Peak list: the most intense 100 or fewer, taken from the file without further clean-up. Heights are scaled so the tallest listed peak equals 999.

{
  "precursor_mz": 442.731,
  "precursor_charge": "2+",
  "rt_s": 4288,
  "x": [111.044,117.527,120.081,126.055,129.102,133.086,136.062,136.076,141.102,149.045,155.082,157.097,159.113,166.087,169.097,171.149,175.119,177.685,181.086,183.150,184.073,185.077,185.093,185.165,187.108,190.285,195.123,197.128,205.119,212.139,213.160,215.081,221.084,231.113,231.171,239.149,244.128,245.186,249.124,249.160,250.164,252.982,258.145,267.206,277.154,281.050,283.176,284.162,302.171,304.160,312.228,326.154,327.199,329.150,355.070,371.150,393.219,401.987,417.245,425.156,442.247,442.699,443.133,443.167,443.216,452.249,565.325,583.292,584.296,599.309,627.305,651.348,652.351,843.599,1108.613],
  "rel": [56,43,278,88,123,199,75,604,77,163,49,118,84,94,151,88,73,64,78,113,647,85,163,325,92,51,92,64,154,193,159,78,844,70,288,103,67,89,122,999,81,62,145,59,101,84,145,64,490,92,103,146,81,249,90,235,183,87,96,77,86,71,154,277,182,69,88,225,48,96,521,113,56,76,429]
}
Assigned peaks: 205.119 -> y(2), 302.171 -> y(3), 187.108 -> b(2), 258.145 -> b(3), 452.249 -> b(5), 583.292 -> b(6), 284.162 -> y(3)-H2O, 169.097 -> b(2)-H2O, 159.113 -> a(2), 584.296 -> b(6) 13C
Best hit: VSAPPMPSV (99%)
Matched intensity: 12% | Protein: mRNA (2'-O-methyladenosine-N(6)-)-methyltransferase (PCIF1, Q9H4Z3) | Observed mass: 883.447 Da

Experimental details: Source organism: Homo sapiens. Experimental condition: material: primary tumor tissue (colon); clinical group: colorectal adenocarcinoma; extract: HLA class I peptides (W6/32 immunoprecipitation). Keep in mind that nobody digested this sample with a protease before measuring it. The data come from Orbitrap Ascend.